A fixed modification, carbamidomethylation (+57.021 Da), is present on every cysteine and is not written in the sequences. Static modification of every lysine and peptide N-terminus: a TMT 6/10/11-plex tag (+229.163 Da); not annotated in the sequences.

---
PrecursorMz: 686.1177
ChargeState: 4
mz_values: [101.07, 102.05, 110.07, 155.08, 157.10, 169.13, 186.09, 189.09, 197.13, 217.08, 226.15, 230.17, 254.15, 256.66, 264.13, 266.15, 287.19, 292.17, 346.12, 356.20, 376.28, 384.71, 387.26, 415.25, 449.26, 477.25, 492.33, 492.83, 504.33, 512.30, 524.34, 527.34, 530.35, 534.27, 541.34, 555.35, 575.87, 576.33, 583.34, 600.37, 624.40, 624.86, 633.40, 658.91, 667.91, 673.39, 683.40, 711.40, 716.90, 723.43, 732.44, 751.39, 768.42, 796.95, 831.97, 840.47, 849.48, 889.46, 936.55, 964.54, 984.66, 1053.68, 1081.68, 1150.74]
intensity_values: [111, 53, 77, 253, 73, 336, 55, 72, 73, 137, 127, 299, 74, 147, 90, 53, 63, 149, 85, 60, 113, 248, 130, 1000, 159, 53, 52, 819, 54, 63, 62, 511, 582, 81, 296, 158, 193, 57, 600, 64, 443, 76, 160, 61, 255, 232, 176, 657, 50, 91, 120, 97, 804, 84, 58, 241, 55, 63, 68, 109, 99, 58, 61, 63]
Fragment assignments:
mz,ion
376.28,y1
530.35,y3
984.66,y5
492.83,y5++
576.33,y6++
624.86,y7++
673.39,y8++
449.26,y8+++
716.90,y9++
889.46,y12++
287.19,b1
415.25,b2
512.30,b3
583.34,b4
711.40,b5
768.42,b6
964.54,b8
1053.68,y6-H3PO4
527.34,y6-H3PO4++
1150.74,y7-H3PO4
575.87,y7-H3PO4++
624.40,y8-H3PO4++
667.91,y9-H3PO4++
732.44,y10-H3PO4++
796.95,y11-H3PO4++
840.47,y12-H3PO4++
751.39,b6-NH3
387.26,a2
555.35,a4
683.40,a5
936.55,a8
155.08,int. GP
169.13,int. PV-CO
186.09,int. QG
189.09,int. SE-CO
197.13,int. PV
217.08,int. SE
254.15,int. GPV
346.12,int. SEE
101.07,Imm-Q
102.05,Imm-E
230.17,cleaved tag
Sequence: GQPAQGPVSEESPPS(+79.97)PKPGK
P(correct): 0.99
Other candidates: none found
Modifications: phosphorylation on S15 | Theoretical neutral mass: 2740.4405 Da | Share of listed intensity explained: 82% | Cleavages seen: 14 of 19 | Observed mass: 2740.442 Da | Order taken from the database: P7-V8, S9-E11, P16-K17, P18-G19

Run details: Taxonomy: Rattus norvegicus. The sample: strain: INS-1E; material: cell lysate; medium: Krebs-Ringer bicarbonate HEPES buffer; extract: TiO2 phosphopeptide-enriched; multiplexed conditions: high glucose 16.7 mM and low glucose 2.5 mM at 5, 30 and 60 min. The protease here was trypsin. The instrument was LTQ Orbitrap Elite.